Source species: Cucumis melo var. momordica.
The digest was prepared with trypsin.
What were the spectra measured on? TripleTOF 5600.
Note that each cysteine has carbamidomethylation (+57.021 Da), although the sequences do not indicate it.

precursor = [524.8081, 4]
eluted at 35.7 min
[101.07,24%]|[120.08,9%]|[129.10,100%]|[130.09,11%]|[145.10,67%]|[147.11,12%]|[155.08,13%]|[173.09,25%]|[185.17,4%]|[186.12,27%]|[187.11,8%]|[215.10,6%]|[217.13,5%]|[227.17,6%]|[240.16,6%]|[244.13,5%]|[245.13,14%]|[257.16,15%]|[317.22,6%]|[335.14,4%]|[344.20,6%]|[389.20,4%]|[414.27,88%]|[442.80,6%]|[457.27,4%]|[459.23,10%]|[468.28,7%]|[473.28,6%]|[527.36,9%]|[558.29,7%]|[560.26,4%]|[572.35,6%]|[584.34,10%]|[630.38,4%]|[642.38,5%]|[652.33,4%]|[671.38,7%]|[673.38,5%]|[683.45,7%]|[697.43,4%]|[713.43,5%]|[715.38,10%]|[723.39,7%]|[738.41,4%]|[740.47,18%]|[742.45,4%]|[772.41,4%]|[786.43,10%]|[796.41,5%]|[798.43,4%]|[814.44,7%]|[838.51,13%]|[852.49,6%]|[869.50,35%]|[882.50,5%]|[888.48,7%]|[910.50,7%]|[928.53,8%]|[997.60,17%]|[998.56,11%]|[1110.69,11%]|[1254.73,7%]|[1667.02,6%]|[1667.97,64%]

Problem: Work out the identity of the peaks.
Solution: 147.11 [y1]; 317.22 [y3]; 414.27 [y4]; 527.36 [y5]; 683.45 [y7]; 740.47 [y8]; 869.50 [y9]; 997.60 [y10]; 1110.69 [y11]; 1667.97 [y16]; 173.09 [b2]; 244.13 [b3]; 129.10 [y1-H2O]; 852.49 [y9-NH3]; 155.08 [b2-H2O]; 910.50 [b19-NH3²⁺]; 145.10 [a2]; 186.12 [int(GK)]; 215.10 [int(VD)]; 245.13 [int(PF)]; 257.16 [int(AGK)]; 344.20 [int(PFV)]; 558.29 [int(PFVDV)]; 120.08 [immonium F]

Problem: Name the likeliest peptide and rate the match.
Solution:
1. TAAGKPFVDVLKEGGVLPGIK: 99%

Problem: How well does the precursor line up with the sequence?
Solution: Theoretical m/z 524.8083; mass error -0.4 ppm.

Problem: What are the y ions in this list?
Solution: y1, y3, y4, y5, y7, y8, y9, y10, y11 and y16.